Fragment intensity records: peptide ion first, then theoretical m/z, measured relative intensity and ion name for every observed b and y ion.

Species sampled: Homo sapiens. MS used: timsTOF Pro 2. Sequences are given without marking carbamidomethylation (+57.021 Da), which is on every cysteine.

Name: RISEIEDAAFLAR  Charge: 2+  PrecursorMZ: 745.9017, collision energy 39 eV
486.267 (100) <b4>
599.351 (30) <b5>
648.383 (59) <y6>
763.410 (70) <y7>
843.421 (77) <b7>
892.452 (63) <y8>
985.495 (85) <b9>
1005.536 (68) <y9>
1134.579 (30) <y10>
1221.611 (78) <y11>
1334.695 (52) <y12>

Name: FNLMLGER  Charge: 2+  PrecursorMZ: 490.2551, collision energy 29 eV
262.119 (98) <b2>
361.183 (67) <y3>
375.203 (61) <b3>
474.267 (71) <y4>
605.308 (100) <y5>
718.392 (79) <y6>
832.435 (98) <y7>

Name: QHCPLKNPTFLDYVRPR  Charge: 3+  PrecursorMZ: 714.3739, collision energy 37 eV
266.125 (100) <b2>
426.155 (38) <b3>
527.341 (6) <y4>
533.296 (80) <y8++>
690.405 (35) <y5>
726.359 (57) <b12++>
805.432 (31) <y6>
807.890 (31) <b13++>
858.483 (53) <y14++>
918.516 (19) <y7>
938.499 (49) <y15++>
1065.584 (18) <y8>
1263.684 (29) <y10>

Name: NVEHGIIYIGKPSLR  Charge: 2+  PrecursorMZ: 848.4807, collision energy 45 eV
472.288 (20) <y4>
480.220 (56) <b4>
537.242 (72) <b5>
600.383 (100) <y5>
650.326 (83) <b6>
763.410 (71) <b7>
770.488 (83) <y7>
926.473 (66) <b8>
933.552 (45) <y8>
1039.557 (48) <b9>
1046.636 (75) <y9>
1216.741 (9) <y11>
1224.674 (41) <b11>
1353.800 (22) <y12>

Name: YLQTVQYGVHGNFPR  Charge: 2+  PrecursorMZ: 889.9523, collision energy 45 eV
272.172 (44) <y2>
277.155 (53) <b2>
405.213 (61) <b3>
419.240 (50) <y3>
506.261 (40) <b4>
590.305 (49) <y5>
605.329 (100) <b5>
727.363 (38) <y6>
826.432 (52) <y7>
883.453 (71) <y8>
896.451 (20) <b7>
1046.517 (35) <y9>
1052.541 (29) <b9>
1174.575 (91) <y10>
1189.600 (30) <b10>
1273.644 (44) <y11>
1374.691 (15) <y12>
1502.750 (18) <y13>
1604.786 (7) <b14>

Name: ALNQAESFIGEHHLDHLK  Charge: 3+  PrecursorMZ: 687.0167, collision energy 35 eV
397.256 (60) <y3>
543.278 (51) <y9++>
673.354 (84) <y11++>
716.870 (72) <y12++>
762.426 (51) <y6>
781.392 (49) <y13++>
816.910 (100) <y14++>
880.939 (56) <y15++>
899.485 (44) <y7>
937.961 (66) <y16++>

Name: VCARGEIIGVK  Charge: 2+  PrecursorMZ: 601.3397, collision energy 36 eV
246.181 (56) <y2>
303.203 (94) <y3>
416.287 (18) <y4>
529.371 (73) <y5>
544.266 (45) <b5>
658.413 (70) <y6>
673.309 (82) <b6>
786.393 (100) <b7>
899.477 (53) <b8>
942.573 (94) <y9>
956.498 (52) <b9>
1055.567 (51) <b10>
1102.604 (59) <y10>

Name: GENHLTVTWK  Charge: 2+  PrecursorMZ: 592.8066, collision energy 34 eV
333.192 (98) <y2>
434.240 (79) <y3>
438.173 (98) <b4>
533.308 (86) <y4>
551.257 (87) <b5>
634.356 (93) <y5>
652.305 (66) <b6>
747.440 (71) <y6>
751.373 (100) <b7>
852.421 (92) <b8>
884.499 (79) <y7>
998.542 (35) <y8>
1038.500 (48) <b9>

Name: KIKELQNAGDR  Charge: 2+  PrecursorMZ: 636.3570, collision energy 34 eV
347.167 (94) <y3>
532.247 (99) <y5>
660.306 (50) <y6>
773.390 (88) <y7>
902.433 (56) <y8>
1030.528 (100) <y9>
1143.612 (47) <y10>